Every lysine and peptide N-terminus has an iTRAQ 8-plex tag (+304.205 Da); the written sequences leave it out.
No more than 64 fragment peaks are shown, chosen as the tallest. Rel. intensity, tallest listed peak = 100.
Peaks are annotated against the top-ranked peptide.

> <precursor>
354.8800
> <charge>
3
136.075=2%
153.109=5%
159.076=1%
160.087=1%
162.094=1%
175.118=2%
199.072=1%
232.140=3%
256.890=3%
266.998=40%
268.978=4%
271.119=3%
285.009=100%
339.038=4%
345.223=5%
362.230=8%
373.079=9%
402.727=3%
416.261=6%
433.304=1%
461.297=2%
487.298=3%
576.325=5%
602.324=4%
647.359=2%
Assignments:
* 175.118 = y1
* 232.140 = y2
* 345.223 = y3
* 416.261 = y4
* 487.298 = y5
* 602.324 = y6
* 362.230 = b1
* 461.297 = b2
* 576.325 = b3
* 647.359 = b4
* 433.304 = a2
Candidates, best first:
* GVDAAIGR, 0.90
PTMs: only the fixed ones; Chemical formula: C38[13C]7H79N14[15N]O14; Theoretical neutral mass: 1061.6136 Da; Share of listed intensity explained: 19%; Backbone bonds with an ion: 7 of 7; Neutral mass: 1061.618 Da

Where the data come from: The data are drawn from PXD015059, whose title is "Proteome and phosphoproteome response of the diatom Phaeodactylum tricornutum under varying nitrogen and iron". Sample source (organism): Phaeodactylum tricornutum. Conditions of this sample: material: cells. The digesting enzyme was trypsin. Acquisition instrument: LTQ Orbitrap Velos.